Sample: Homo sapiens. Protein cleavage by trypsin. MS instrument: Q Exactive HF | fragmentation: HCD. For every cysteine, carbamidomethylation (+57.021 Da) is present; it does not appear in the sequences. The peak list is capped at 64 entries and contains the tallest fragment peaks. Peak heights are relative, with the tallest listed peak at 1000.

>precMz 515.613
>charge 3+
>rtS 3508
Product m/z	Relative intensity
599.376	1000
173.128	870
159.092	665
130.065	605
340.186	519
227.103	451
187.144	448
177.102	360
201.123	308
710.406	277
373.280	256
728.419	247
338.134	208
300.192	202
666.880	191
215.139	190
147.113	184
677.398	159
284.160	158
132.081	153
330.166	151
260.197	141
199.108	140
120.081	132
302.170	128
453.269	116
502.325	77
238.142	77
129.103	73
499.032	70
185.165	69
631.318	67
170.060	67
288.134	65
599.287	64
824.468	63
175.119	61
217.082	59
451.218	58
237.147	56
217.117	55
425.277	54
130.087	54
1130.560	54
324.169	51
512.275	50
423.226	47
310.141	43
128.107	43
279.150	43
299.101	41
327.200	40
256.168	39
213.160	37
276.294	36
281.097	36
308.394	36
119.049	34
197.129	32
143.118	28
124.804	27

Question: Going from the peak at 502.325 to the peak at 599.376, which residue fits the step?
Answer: That is a gap of 97.051, so it matches proline (P) (residue mass 97.053).

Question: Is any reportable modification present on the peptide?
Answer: No modification to report.

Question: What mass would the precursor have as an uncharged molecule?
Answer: Multiplying (m/z − 1.00728) by 3 gives a neutral mass of 1543.817 Da.

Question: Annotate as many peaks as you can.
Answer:
y1-H2O: 129.103
y1-NH3: 130.087
y1: 147.113
Imm-W: 159.092
a2: 173.128
y3(2+): 187.144
int(LT-H2O): 197.129
int(EP-CO): 199.108
b2: 201.123
int(LT): 215.139
int(DT): 217.082
int(EP): 227.103
y2: 260.197
b3-H2O: 284.160
int(TW): 288.134
y5(2+): 300.192
b3: 302.170
int(TLD): 330.166
int(PEL): 340.186
y3: 373.280
int(PELL): 453.269
y4: 502.325
b5-H2O: 512.275
y5: 599.376
y6-H2O: 710.406
y6: 728.419

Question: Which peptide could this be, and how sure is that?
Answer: {"SLTLDTWEPELLK": "99%"}

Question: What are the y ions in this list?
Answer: y1, y2, y3, y4, y5 and y6.

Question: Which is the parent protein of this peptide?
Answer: Arf-GAP with coiled-coil, ANK repeat and PH domain-containing protein 2 (ACAP2, Q15057), residues 453 to 465.